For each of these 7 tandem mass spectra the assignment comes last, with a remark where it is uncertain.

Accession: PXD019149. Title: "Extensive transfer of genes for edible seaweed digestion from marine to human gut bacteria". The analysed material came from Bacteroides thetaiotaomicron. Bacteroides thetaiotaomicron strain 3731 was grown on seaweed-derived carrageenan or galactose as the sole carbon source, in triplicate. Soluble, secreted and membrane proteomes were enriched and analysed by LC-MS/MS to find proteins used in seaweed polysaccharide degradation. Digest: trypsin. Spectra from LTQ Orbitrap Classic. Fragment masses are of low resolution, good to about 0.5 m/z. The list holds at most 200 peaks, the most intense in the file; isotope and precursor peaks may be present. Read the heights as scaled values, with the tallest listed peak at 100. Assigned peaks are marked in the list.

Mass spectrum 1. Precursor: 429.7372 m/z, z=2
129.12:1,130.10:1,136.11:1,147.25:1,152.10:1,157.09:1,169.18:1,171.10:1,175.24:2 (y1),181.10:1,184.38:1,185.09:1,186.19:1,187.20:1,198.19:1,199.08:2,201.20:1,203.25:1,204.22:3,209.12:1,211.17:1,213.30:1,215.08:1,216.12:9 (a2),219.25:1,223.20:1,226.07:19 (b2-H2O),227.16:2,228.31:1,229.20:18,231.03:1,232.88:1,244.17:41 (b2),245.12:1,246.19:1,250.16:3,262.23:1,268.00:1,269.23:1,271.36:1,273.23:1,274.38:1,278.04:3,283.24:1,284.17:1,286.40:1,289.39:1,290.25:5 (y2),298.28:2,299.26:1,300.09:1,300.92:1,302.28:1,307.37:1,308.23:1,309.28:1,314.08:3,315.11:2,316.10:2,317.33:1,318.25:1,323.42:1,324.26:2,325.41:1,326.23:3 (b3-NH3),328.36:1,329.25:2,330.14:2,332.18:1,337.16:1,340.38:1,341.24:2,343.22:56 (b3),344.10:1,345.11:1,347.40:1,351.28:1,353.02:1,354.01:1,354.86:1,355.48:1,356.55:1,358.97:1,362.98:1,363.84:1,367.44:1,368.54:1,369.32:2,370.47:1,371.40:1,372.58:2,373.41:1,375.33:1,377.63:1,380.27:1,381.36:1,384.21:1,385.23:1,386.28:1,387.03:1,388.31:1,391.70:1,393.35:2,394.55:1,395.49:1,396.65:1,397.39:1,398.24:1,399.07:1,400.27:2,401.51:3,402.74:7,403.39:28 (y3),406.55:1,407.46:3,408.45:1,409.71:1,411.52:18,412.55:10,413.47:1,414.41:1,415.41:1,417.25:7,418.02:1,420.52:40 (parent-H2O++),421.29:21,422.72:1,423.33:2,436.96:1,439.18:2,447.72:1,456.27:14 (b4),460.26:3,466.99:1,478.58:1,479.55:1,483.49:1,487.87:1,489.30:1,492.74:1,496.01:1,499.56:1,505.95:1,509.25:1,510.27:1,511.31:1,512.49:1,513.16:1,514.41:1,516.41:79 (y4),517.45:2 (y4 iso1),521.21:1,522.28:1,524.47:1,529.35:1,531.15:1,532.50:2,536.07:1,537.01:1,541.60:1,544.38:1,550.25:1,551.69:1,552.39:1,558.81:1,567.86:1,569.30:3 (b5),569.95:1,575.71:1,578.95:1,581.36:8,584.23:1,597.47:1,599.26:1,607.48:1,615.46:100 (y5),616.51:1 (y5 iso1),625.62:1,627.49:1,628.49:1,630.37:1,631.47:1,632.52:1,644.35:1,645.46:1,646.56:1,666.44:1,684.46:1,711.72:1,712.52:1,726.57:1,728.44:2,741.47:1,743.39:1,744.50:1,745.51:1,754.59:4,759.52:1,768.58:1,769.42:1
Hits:
  NEVIIDR - high, 95%
Modified residues: none | Calculated monoisotopic mass: 857.4607 Da | Share of listed intensity explained: 62% | Organism: Bacteroides thetaiotaomicron | Observed mass: 857.460 Da

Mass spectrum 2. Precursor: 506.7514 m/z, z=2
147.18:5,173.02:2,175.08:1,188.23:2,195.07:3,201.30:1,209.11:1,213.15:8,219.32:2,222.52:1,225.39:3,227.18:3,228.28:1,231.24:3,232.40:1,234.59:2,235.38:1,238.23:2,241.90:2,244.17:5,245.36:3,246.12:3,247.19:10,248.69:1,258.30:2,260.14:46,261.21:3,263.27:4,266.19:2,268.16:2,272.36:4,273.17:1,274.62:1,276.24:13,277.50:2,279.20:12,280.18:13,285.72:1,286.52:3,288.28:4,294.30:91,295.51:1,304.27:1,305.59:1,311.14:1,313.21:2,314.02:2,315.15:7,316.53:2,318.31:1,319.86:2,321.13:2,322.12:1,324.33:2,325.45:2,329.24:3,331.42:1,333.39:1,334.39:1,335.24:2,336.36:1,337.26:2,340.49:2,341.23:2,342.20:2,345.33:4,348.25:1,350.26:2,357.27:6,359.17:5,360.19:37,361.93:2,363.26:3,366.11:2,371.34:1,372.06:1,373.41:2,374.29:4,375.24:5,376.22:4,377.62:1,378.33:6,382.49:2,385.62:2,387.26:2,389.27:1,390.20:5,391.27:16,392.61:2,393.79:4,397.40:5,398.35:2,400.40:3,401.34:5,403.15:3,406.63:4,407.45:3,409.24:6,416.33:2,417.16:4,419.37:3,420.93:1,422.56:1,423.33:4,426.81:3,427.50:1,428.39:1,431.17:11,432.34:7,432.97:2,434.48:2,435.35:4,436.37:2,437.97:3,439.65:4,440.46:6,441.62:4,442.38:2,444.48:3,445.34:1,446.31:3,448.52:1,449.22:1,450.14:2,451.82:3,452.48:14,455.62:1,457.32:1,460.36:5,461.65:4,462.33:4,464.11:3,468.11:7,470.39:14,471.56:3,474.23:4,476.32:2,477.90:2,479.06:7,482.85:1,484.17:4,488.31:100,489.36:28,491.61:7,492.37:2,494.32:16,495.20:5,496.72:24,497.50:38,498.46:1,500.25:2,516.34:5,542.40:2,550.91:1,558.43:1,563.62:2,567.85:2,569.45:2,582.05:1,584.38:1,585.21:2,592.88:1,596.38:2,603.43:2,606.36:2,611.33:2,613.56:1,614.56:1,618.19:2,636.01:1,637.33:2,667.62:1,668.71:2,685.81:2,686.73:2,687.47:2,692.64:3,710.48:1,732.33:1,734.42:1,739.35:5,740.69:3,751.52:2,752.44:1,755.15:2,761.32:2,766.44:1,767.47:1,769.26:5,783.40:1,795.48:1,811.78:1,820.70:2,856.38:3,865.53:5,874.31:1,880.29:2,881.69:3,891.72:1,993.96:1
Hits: unknown
Observed mass: 1011.488 Da

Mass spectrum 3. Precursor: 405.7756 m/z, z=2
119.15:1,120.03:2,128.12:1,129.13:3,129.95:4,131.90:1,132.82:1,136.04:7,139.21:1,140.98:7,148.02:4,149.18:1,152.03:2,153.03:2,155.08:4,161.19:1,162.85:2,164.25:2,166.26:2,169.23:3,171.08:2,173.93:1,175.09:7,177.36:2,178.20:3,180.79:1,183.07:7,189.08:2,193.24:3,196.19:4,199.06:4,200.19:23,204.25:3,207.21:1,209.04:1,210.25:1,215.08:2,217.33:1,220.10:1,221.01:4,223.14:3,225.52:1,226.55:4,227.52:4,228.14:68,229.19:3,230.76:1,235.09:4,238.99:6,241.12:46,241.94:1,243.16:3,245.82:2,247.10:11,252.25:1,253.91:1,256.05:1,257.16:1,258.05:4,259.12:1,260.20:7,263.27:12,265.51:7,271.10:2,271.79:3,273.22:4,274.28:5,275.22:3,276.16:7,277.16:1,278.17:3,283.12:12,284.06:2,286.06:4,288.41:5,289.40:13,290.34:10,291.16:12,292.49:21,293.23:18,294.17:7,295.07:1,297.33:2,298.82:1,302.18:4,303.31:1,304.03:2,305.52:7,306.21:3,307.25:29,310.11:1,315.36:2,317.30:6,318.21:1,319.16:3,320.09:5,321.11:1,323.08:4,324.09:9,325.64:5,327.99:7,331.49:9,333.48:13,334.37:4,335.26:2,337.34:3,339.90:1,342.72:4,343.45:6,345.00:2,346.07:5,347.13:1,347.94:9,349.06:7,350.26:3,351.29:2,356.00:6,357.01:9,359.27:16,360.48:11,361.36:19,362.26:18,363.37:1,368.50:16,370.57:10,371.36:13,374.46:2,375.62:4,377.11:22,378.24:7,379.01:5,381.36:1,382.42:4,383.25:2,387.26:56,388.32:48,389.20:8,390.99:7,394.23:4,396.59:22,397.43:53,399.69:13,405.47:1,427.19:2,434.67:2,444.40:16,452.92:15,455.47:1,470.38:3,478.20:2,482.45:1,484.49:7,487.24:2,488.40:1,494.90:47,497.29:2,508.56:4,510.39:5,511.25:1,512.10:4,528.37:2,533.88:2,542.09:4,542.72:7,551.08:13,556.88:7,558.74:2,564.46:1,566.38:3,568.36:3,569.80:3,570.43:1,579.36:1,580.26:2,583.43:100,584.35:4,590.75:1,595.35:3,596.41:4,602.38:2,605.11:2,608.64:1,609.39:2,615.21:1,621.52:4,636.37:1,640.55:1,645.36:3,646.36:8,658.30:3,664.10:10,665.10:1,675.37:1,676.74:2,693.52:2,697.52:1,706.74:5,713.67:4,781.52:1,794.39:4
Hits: unidentified
Observed mass: 809.537 Da

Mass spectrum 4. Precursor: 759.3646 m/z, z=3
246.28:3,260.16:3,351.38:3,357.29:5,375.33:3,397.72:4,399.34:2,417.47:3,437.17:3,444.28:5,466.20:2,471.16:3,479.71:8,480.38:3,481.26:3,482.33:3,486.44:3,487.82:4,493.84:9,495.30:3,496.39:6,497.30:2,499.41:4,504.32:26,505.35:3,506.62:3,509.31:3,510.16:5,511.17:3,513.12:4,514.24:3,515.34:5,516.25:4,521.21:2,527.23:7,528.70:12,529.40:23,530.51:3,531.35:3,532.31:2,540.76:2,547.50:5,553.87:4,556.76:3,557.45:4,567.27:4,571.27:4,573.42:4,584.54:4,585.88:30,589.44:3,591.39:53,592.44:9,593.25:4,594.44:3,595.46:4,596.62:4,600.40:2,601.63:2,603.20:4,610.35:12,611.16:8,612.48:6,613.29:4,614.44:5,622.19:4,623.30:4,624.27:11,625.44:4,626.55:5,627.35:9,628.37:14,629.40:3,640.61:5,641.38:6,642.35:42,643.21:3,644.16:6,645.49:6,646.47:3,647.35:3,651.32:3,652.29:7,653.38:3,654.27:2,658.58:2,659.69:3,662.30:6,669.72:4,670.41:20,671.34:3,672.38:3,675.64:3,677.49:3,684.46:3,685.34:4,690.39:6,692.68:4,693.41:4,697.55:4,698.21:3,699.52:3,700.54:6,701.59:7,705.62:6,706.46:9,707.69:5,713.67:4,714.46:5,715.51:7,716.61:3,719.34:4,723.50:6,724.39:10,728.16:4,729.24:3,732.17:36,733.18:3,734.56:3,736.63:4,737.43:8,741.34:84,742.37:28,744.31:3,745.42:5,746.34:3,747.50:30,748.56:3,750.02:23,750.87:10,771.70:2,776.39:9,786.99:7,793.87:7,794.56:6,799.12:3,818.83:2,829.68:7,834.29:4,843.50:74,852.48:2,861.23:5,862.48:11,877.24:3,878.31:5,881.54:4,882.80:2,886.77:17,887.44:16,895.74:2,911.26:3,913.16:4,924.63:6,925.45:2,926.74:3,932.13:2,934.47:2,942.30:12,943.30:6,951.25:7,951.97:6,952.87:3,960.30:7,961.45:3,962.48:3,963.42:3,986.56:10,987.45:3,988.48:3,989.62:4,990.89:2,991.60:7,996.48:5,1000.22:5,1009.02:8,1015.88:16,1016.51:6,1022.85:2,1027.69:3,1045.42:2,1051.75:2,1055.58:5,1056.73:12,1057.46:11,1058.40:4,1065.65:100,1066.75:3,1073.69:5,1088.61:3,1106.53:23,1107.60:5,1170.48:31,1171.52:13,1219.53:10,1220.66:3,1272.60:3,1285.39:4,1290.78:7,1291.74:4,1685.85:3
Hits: no peptide assigned
Observed mass: 2275.072 Da

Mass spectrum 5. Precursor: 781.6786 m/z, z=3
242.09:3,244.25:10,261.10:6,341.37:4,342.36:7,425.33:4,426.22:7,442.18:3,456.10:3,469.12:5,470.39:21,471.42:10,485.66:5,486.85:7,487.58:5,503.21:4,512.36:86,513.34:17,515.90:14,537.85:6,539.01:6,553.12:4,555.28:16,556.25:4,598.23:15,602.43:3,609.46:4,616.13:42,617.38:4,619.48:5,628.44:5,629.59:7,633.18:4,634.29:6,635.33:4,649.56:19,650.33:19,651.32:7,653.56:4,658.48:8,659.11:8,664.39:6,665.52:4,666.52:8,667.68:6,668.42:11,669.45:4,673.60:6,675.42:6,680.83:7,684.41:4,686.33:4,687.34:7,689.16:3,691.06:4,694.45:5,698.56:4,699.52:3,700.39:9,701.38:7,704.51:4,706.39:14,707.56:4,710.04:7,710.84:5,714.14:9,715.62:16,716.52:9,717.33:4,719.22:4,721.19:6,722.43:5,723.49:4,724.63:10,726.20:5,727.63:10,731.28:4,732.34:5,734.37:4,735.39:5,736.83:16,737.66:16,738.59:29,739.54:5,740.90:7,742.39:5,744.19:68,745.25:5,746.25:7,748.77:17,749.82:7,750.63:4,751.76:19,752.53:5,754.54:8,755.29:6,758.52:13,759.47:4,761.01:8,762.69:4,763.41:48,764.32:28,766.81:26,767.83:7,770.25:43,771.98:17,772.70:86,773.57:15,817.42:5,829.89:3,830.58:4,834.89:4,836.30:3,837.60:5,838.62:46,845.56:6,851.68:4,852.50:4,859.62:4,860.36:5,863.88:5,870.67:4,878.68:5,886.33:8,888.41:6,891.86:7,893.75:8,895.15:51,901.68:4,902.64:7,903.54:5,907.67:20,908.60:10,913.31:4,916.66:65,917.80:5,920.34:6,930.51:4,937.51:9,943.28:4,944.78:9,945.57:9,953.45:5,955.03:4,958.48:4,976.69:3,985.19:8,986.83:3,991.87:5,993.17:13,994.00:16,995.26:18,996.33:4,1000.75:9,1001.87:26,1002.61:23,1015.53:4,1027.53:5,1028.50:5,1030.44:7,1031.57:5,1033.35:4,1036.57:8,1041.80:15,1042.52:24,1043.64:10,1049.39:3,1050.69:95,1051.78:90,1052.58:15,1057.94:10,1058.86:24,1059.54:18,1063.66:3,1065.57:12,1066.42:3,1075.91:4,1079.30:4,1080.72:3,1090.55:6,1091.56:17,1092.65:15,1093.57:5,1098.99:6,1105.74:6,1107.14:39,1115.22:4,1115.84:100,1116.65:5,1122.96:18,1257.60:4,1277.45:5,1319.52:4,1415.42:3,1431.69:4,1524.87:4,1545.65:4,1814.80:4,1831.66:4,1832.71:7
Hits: not identified
Observed mass: 2342.014 Da

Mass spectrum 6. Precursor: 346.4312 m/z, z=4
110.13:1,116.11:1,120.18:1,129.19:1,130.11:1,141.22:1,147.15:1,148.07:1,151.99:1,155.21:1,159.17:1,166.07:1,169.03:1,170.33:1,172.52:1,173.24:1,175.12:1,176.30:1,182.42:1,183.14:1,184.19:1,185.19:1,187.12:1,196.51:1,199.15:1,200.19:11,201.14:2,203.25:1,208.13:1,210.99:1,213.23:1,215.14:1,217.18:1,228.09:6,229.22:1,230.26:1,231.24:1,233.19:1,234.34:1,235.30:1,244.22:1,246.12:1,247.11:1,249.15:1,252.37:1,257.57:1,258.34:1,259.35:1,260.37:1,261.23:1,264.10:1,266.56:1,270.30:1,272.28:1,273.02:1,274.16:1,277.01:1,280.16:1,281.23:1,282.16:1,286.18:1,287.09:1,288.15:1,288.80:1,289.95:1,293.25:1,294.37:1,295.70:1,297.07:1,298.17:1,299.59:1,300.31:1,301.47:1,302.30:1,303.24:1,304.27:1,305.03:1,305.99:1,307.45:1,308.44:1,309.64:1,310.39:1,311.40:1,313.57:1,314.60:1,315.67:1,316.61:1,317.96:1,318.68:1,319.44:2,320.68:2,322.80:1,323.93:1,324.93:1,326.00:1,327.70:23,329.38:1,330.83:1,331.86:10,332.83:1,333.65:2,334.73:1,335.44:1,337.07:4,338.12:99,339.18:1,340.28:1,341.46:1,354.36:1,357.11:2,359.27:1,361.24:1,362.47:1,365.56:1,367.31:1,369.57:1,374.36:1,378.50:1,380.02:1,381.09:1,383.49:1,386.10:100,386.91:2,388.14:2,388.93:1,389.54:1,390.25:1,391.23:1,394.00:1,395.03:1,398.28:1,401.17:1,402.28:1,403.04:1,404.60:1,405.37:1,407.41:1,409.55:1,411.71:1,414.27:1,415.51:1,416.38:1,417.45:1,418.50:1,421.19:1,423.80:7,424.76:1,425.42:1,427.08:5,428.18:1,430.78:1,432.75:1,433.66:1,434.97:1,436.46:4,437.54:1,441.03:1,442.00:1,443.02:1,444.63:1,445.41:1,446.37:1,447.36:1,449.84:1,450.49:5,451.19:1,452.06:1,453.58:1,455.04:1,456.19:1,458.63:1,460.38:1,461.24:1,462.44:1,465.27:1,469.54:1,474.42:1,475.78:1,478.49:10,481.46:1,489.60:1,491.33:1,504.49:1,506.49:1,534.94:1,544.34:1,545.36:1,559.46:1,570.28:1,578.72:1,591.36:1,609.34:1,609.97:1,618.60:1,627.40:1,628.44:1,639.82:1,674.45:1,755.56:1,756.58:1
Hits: unknown
Observed mass: 1381.696 Da

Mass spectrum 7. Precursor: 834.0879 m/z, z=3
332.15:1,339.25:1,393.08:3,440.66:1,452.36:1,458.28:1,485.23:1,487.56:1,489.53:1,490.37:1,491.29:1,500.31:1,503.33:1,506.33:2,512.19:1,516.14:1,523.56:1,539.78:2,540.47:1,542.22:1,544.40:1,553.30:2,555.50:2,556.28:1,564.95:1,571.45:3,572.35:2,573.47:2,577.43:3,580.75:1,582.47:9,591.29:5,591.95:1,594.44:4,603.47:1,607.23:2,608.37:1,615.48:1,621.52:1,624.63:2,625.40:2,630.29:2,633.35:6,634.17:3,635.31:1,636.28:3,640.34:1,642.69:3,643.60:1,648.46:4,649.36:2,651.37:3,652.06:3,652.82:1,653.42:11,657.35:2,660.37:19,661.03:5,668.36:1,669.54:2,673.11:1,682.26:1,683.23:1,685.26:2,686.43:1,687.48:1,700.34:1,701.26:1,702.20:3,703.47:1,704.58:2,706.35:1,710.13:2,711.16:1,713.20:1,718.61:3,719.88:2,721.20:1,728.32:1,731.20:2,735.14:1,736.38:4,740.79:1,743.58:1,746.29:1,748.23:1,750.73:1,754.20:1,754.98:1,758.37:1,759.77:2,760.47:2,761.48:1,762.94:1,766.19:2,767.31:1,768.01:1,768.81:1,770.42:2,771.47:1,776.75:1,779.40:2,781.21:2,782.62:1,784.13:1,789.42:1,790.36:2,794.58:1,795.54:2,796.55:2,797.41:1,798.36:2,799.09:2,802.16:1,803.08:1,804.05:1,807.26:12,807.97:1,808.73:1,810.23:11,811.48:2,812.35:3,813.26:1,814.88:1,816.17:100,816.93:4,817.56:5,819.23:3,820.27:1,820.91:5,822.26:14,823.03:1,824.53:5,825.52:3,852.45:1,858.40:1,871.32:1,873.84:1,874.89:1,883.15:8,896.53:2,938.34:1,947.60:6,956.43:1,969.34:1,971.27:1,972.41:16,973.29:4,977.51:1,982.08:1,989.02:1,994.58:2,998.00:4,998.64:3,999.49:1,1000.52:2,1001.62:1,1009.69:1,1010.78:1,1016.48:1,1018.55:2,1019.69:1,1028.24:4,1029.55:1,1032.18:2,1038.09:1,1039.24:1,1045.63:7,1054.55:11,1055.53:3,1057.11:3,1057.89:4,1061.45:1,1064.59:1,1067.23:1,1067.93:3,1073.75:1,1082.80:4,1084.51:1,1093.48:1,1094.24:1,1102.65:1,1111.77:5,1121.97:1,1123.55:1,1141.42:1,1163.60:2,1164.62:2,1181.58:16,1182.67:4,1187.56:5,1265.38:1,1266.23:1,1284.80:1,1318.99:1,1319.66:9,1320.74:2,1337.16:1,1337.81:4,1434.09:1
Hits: unassigned
Observed mass: 2499.242 Da